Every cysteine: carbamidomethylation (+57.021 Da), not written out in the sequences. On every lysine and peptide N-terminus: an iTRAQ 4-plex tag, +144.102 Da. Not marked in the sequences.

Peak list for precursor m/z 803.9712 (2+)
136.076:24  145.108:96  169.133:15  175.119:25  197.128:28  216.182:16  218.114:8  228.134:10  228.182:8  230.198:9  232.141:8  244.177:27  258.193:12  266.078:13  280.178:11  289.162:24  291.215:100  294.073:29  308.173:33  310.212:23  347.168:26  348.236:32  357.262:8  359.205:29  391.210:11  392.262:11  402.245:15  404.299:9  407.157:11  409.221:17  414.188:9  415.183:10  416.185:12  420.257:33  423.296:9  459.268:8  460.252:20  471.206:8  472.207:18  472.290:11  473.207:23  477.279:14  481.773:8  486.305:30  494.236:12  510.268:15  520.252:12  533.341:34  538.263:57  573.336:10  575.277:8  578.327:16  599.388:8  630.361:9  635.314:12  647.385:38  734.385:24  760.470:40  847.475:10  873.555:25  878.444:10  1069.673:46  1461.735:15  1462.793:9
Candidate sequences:
1) YTEPVILNLEK (prob. 99%)
Modifications: only the fixed ones
Molecular formula: C69[13C]6H123N15[15N]2O21
Calculated mass: 1605.9221 Da
Cleavages seen: 10 of 10
From protein: Dynein axonemal heavy chain 8 (Dnah8, Q91XQ0)
Protein positions: 4130-4140
Species: Mus musculus
Peak identities: y1 (291.215), y2 (420.257), y3 (533.341), y4 (647.385), y5 (760.470), y6 (873.555), y8 (1069.673), b1 (308.173), b2 (409.221), b3 (538.263), b4 (635.314), b5 (734.385), b6 (847.475), y2-H2O (402.245), y4-NH3 (630.361), b2-H2O (391.210), b3-H2O (520.252), a1 (280.178), a3 (510.268), PV-CO internal (169.133), PV internal (197.128), LN internal (228.134), PVI internal (310.212), PVIL internal (423.296), Y immonium (136.076), cleaved tag (145.108)

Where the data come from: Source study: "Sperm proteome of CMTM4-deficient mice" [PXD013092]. The sample derives from Mus musculus. Sample conditions: material: sperm; itraq mix: Cmtm4 knockout and wild type. The sample was digested using trypsin. Instrument for these spectra: Q Exactive.